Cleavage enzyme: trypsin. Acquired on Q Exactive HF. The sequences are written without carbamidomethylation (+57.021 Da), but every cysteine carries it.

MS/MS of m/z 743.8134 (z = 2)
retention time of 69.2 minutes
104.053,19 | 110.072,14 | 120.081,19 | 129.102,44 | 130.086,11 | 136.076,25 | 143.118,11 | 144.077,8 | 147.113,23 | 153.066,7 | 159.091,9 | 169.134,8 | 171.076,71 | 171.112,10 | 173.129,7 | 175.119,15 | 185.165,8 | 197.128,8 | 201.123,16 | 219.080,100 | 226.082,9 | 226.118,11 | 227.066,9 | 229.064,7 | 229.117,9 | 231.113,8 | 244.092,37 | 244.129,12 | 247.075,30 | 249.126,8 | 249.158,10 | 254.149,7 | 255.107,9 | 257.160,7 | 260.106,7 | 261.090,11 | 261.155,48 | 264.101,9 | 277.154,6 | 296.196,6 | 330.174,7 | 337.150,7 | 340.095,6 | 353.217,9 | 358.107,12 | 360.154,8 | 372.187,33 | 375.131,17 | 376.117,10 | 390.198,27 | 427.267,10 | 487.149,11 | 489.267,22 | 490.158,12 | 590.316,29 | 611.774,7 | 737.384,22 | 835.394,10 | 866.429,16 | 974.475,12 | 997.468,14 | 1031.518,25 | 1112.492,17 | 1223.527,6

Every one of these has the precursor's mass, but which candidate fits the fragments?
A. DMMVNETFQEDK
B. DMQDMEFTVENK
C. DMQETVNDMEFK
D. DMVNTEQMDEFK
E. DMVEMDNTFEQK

Answer: B
Ion matches (b and y): 2 for A, 12 for B, 4 for C, 2 for D and 2 for E.

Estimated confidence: 99%
Ion assignments: imm M (104.053), imm F (120.081), y1-H2O+ (129.102), y1-NH3+ (130.086), y1+ (147.113), internal TV-CO (173.129), internal TV (201.123), a2+ (219.080), b2-H2O+ (229.064), internal VE (229.117), internal FT-H2O (231.113), internal QD (244.092), y2-NH3+ (244.129), b2+ (247.075), internal FT (249.126), internal MQ (260.106), internal ME (261.090), y2+ (261.155), b3-NH3+ (358.107), y3-H2O+ (372.187), b3+ (375.131), internal DME (376.117), y3+ (390.198), y4+ (489.267), b4+ (490.158), y5+ (590.316), y10-H2O++ (611.774), y6+ (737.384), y7+ (866.429), y8+ (997.468), y9+ (1112.492), y10-NH3+ (1223.527)